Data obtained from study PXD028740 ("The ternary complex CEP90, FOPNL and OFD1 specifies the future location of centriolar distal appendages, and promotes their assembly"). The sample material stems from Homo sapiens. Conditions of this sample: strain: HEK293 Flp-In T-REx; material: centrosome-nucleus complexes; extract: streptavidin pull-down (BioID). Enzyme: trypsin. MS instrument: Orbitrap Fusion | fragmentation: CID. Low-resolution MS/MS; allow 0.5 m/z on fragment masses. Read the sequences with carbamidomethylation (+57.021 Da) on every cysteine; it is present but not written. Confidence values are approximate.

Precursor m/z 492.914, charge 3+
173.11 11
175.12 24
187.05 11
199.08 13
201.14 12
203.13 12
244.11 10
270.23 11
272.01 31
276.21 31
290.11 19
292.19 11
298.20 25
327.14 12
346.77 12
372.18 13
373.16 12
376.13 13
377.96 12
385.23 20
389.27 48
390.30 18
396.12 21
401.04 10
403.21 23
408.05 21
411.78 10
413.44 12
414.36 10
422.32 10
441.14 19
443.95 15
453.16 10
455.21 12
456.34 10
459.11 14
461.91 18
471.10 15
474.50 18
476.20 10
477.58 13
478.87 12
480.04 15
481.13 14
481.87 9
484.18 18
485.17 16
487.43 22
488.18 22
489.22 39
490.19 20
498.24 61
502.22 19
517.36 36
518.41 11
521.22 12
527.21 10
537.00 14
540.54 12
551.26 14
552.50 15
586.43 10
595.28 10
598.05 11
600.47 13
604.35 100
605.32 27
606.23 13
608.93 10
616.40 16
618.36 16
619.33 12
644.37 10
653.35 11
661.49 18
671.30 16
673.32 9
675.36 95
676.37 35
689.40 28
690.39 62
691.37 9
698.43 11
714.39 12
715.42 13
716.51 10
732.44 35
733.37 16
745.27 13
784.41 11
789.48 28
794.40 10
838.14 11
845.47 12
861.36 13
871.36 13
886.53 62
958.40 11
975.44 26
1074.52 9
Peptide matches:
1) DSSLVNEQSQITR (99%)
PTMs: none
Elemental formula: C59H101N19O25
Bonds covered: 11 of 12
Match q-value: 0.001
Source protein: Transcription termination factor 1 (TTF1, Q15361)
Protein positions: 39-51
Protein's organism: Homo sapiens
Observed mass: 1475.720 Da
Stretches of unproven order: D1-S2
Interpreted peaks: {"y1": 175.12, "b2": 203.13, "b3-H2O": 272.01, "y2": 276.21, "b3": 290.11, "b4-H2O": 385.23, "y3": 389.27, "y3 13C": 390.30, "b4": 403.21, "y8++": 488.18, "b5": 502.22, "y4": 517.36, "y4 13C": 518.41, "y5": 604.35, "y5 13C": 605.32, "b6": 616.40, "y6": 732.44, "y6 13C": 733.37, "b7": 745.27, "y8": 975.44, "y9": 1074.52}